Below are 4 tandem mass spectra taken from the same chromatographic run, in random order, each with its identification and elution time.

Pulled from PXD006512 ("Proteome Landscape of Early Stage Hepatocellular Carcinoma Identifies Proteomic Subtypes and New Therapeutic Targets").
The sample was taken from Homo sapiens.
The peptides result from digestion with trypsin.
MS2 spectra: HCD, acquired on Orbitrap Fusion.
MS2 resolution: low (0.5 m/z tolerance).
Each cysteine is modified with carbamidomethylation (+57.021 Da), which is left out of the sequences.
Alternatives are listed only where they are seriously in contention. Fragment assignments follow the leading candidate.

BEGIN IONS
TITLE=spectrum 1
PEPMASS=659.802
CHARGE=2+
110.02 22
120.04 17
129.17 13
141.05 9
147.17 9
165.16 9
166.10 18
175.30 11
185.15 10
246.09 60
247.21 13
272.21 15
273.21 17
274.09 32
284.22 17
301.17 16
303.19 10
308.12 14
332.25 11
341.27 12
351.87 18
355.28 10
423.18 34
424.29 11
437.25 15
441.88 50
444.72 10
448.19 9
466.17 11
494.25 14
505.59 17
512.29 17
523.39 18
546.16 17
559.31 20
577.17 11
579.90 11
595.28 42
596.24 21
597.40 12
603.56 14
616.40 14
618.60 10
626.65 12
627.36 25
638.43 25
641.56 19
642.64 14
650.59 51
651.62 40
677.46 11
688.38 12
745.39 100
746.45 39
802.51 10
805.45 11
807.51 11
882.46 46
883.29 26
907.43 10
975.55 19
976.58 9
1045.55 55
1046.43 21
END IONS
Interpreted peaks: 110.02 imm H; 246.09 a2; 274.09 b2; 303.19 y2; 437.25 b3; 441.88 y8++; 523.39 y9++; 559.31 y5; 579.90 y10++; 650.59 precursor-H2O++; 688.38 y6; 745.39 y7; 746.45 y7 13C; 882.46 y8; 883.29 y8 13C; 1045.55 y9; 1046.43 y9 13C
What it could be: {"CLYHGEGAQQR": "almost certain"}
tR = 12.2 min

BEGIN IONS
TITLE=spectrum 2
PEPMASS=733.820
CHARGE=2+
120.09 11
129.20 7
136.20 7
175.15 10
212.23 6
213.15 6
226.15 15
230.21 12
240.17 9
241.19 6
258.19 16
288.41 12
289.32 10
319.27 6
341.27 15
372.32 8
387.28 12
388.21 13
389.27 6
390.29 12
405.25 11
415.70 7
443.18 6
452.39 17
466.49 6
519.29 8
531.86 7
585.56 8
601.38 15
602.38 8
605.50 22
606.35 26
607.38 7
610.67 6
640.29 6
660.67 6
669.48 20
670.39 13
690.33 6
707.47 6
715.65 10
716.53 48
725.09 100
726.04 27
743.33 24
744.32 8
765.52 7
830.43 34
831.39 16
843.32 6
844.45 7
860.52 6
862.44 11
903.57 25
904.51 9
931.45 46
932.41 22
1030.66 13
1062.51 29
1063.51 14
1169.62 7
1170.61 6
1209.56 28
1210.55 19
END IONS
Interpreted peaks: 120.09 imm F; 175.15 y1; 230.21 a2; 240.17 b2-H2O; 258.19 b2; 319.27 y3; 387.28 b3-H2O; 388.21 b3-NH3; 390.29 y4; 405.25 b3; 415.70 y8++; 531.86 y10++; 605.50 y11++; 606.35 y6; 607.38 y6 13C; 725.09 precursor-H2O++; 743.33 y7; 744.32 y7 13C; 830.43 y8; 831.39 y8 13C; 843.32 b7-H2O; 844.45 b7-NH3; 931.45 y9; 932.41 y9 13C; 1062.51 y10; 1063.51 y10 13C; 1209.56 y11; 1210.55 y11 13C
What it could be: {"QEFMTSHSEAGSR": "almost certain"}
tR = 14.2 min

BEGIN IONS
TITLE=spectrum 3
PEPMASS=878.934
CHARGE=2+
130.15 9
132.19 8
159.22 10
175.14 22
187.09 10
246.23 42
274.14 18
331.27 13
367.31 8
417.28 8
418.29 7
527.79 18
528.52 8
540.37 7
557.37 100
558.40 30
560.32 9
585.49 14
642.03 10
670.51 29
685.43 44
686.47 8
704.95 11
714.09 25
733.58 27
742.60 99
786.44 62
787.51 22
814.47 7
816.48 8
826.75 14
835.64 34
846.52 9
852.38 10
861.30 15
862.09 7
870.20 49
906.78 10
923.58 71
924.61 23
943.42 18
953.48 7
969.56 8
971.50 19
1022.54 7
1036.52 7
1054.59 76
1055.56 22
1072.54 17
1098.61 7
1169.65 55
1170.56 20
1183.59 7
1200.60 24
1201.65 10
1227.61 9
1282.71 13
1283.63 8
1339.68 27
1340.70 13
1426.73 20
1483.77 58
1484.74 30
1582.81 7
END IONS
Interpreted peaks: 159.22 imm W; 175.14 y1; 246.23 a2; 274.14 b2 or y2; 331.27 b3; 527.79 y8++ or b10-H2O++; 540.37 y4-NH3; 557.37 y4; 558.40 y4 13C; 560.32 a6; 585.49 y9++; 642.03 y10++; 670.51 y11++; 685.43 y5; 686.47 y5 13C; 704.95 y12-H2O++; 714.09 y12++; 733.58 y13-H2O++ or b13-H2O++; 742.60 y13++ or b13++; 786.44 y6; 787.51 y6 13C; 835.64 y14++; 870.20 precursor-H2O++; 923.58 y7; 924.61 y7 13C; 943.42 a9; 953.48 b9-H2O; 971.50 b9; 1036.52 y8-H2O; 1054.59 y8; 1055.56 y8 13C; 1072.54 b10; 1169.65 y9; 1170.56 y9 13C; 1183.59 b11-NH3; 1200.60 b11; 1201.65 b11 13C; 1282.71 y10; 1283.63 y10 13C; 1339.68 y11; 1340.70 y11 13C; 1426.73 y12; 1483.77 y13; 1484.74 y13 13C; 1582.81 b14
What it could be: {"SWGSGLDMHTKPWVR": "almost certain"}
tR = 47.6 min

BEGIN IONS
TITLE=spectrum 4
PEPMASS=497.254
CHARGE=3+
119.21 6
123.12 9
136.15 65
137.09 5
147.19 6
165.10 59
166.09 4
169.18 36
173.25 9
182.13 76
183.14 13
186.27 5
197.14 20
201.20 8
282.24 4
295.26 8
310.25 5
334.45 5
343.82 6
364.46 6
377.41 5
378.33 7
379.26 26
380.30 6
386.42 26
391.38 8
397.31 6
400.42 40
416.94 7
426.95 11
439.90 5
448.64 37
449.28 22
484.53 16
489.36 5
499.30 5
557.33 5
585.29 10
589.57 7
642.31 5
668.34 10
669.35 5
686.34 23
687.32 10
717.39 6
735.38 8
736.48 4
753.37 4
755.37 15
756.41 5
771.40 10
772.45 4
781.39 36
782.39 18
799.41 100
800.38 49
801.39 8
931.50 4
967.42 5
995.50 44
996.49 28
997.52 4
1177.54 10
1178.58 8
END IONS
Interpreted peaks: 136.15 imm Y; 165.10 y1-NH3; 182.13 y1; 295.26 y2; 343.82 b5++; 400.42 b6++; 439.90 b7-H2O++; 448.64 b7++ or y11+++; 489.36 b8-H2O++; 585.29 b4; 668.34 b5-H2O; 669.35 b5-H2O 13C; 686.34 b5; 687.32 b5 13C; 771.40 a6; 781.39 b6-H2O; 782.39 b6-H2O 13C; 799.41 b6; 800.38 b6 13C; 995.50 b8; 996.49 b8 13C; 1177.54 b10-H2O; 1178.58 b10-H2O 13C
What it could be: {"M(ox)YHHTIPVISLY": "highly likely"}
tR = 53.9 min